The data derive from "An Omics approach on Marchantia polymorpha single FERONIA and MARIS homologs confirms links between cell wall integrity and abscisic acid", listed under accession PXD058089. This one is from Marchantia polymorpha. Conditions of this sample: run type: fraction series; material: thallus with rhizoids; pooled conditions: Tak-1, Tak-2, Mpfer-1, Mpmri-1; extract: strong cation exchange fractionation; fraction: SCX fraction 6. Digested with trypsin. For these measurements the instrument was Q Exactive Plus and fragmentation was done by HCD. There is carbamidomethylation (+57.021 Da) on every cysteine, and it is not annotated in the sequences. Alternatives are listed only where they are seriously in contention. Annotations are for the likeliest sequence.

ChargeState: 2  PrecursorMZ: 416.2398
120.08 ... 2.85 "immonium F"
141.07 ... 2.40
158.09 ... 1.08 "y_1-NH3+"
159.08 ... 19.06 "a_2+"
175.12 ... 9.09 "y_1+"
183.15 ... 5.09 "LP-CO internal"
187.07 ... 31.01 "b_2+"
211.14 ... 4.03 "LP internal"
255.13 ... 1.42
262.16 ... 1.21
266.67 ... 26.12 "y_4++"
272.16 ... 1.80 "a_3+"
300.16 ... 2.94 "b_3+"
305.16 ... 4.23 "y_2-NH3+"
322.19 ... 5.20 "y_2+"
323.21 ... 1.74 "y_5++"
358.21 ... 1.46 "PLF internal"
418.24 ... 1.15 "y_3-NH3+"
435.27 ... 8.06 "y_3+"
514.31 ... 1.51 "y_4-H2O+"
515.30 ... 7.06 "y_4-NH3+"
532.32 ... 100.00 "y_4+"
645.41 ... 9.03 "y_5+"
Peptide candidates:
  DALPLFR, near certain, 99%
Formula: C39H62N10O10
Error: +0.0 ppm
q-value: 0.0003
Measured neutral mass: 830.465 Da